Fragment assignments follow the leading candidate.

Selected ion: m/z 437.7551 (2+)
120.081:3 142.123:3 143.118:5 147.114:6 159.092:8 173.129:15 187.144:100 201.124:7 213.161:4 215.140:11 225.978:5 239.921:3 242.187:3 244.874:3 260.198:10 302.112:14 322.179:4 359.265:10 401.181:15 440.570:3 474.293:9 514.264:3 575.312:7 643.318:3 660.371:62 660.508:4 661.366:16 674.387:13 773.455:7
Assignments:
ion	m/z
y1 +K	147.114
y2 +L	260.198
y3 +V	359.265
y4 +D	474.293
y5 +W	660.371
y6 +L	773.455
b2 +TL	215.140
y2-H2O	242.187
y5-NH3(2+)	322.179
a2	187.144
VL internal	213.161
WD internal	302.112
WDV internal	401.181
LWDV internal	514.264
Imm-W	159.092
Candidates, best first: {"TLWDVLK": "99%"}
Modified residues: none; Precursor error: -0.4 ppm; Explained intensity: 75%; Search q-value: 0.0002; Observed mass: 873.496 Da

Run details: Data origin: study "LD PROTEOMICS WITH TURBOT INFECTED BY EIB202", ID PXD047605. The material is from Scophthalmus maximus. Experimental condition: material: liver lipid droplets; time: 48 hours post-injection; treatment: PBS injection (control). Proteins were subjected to digestion with trypsin. Instrument = Q Exactive HF; fragmentation = HCD.